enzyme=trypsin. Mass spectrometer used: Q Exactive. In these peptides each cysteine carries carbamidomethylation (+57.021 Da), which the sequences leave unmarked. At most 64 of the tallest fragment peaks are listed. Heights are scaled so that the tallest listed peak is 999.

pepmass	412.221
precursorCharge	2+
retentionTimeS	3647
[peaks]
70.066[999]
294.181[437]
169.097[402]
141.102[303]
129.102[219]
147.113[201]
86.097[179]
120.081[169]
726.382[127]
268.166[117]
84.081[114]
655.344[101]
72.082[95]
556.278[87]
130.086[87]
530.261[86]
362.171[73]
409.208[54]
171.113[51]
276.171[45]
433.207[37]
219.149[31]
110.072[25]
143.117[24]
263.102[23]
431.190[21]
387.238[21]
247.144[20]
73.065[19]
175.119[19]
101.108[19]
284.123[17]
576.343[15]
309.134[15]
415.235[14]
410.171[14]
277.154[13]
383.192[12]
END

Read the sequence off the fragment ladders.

The precursor m/z of 412.221 at charge 2+ translates to a neutral mass of 822.427 Da.

Take water plus a proton (19.018) as the start and read the y series from the C-terminus:
y1 147.113: +128.095 = K
y2 294.181: +147.068 = F
y3 409.208: +115.027 = D
y4 556.278: +147.070 = F
y5 655.344: +99.066 = V
y6 726.382: +71.038 = A
The whole peptide (MH+) lies 97.05 above the last y ion, matching P

b-ion series, N-terminus onward, starting at 1.007 (a proton):
b2 169.097: +168.090 = possibly A + P
b3 268.166: +99.069 = V
b4 415.235: +147.069 = F
b5 530.261: +115.026 = D
Remainder from the last b ion to MH+ minus water: 275.16 = possibly F + K

Match = PAVFDFK, mass (calc.) = 822.428 Da.

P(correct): 99%
What each peak is:
ion	m/z
immonium P	70.066
immonium V	72.082
immonium K-NH3	84.081
immonium K	101.108
immonium F	120.081
y1-H2O	129.102
y1-NH3	130.086
a2	141.102
int AV-CO	143.117
y1	147.113
b2	169.097
int AV	171.113
int VF-CO	219.149
int VF	247.144
int FD	263.102
b3	268.166
y2-H2O	276.171
y2-NH3	277.154
y2	294.181
int VFD	362.171
a4	387.238
y3	409.208
int FDF	410.171
b4	415.235
int AVFD	433.207
b5	530.261
y4	556.278
y5	655.344
y6	726.382